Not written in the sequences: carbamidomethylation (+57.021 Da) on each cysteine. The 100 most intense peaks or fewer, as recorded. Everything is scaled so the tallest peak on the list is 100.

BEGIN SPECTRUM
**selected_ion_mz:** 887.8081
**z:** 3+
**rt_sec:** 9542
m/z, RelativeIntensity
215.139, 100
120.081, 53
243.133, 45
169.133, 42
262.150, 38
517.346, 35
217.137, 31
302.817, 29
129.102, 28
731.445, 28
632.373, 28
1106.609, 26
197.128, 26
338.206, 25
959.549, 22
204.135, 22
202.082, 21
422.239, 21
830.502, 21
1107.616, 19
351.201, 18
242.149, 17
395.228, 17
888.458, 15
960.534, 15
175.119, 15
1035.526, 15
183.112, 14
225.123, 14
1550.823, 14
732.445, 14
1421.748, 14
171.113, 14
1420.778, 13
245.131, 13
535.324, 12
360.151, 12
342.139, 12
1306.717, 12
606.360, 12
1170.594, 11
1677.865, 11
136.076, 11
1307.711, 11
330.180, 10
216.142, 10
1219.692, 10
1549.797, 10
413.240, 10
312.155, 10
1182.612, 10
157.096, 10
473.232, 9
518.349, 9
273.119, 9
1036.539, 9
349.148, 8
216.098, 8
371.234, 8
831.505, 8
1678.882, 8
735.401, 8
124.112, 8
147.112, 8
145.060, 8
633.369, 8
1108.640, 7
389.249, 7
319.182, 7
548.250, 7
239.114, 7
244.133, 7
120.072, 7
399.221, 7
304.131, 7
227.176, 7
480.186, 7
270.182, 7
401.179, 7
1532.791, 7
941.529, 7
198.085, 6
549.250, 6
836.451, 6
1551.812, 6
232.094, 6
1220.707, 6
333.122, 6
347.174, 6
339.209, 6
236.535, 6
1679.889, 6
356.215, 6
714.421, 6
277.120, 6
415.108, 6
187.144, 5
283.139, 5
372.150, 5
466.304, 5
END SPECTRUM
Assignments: 147.112 [y1] | 517.346 [y4] | 632.373 [y5] | 731.445 [y6] | 830.502 [y7] | 959.549 [y8] | 1106.609 [y9] | 1219.692 [y10] | 1306.717 [y11] | 1420.778 [y12] | 1549.797 [y13] | 1677.865 [y14] | 243.133 [b2] | 356.215 [b3] | 413.240 [b4] | 129.102 [y1-H2O] | 714.421 [y6-NH3] | 941.529 [y8-H2O] | 1532.791 [y13-NH3] | 225.123 [b2-H2O] | 338.206 [b3-H2O] | 395.228 [b4-H2O] | 215.139 [a2] | 232.094 [int(SGS)] | 270.182 [int(LGV)] | 273.119 [int(GSQ)] | 360.151 [int(SGSQ)] | 372.150 [int(QEN)] | 120.081 [Imm-F] | 216.142 [a2 isotope] | 339.209 [b3-H2O isotope] | 518.349 [y4 isotope] | 732.445 [y6 isotope] | 831.505 [y7 isotope] | 1107.616 [y9 isotope] | 1307.711 [y11 isotope] | 1678.882 [y14 isotope] | 1679.889 [y14 2nd isotope]
ID: ELLGVSGSQLQENSLFEVVDTLRK (prob. 99%)
Modified residues: none; Chemical formula: C116H193N31O40; Precursor error: +0.1 ppm; Bonds covered: 15 of 23; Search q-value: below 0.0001; Species: Proteus mirabilis; Neutral mass: 2660.402 Da
Likely co-fragmented peptide: LMSNFFAQTEALAFGK/2 at m/z 887.94, with 204.135 [y2] | 245.131 [b2] | 351.201 [y3] | 422.239 [y4] | 535.324 [y5] | 606.360 [y6] | 735.401 [y7] | 836.451 [y8] | 1182.612 [y11]

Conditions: Species listed for the study: Candida albicans and Proteus mirabilis HI4320. Sample conditions: strain: HI4320; medium: KBM cell culture medium; treatment: none (unconditioned medium); time: 5 h. The proteins had been digested by trypsin. Recorded on Q Exactive HF.